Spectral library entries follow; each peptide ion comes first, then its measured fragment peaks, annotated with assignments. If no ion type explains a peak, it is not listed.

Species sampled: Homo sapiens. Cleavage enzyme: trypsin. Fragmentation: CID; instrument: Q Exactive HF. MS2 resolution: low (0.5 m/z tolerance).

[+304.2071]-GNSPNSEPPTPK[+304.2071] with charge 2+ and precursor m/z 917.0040
[843.54, 100] y5;[990.50, 96] b7;[548.31, 36] y2;[1285.67, 20] b10;[991.49, 18] b7 iso1
[844.48, 14] y5 iso1;[908.19, 12] precursor-H2O++;[972.48, 10] y6 or b7-H2O;[563.35, 8] b3;[1270.70, 7] y9
[451.32, 6] y1;[649.41, 6] y3;[774.46, 5] b5;[962.44, 5] a7;[1286.65, 4] b10 iso1
[861.44, 4] b6;[1087.55, 4] b8;[476.30, 3] b2;[954.60, 3] y6-H2O;[549.36, 3] y2 iso1
[535.30, 3] a3;[1059.63, 3] y7;[631.36, 3] y3-H2O;[1267.68, 2] b10-H2O;[452.25, 2] y1 iso1
[862.43, 2] b6 iso1;[1382.73, 2] b11;[1271.65, 2] y9 iso1;[1088.48, 1] b8 iso1
Chance of being right: 99%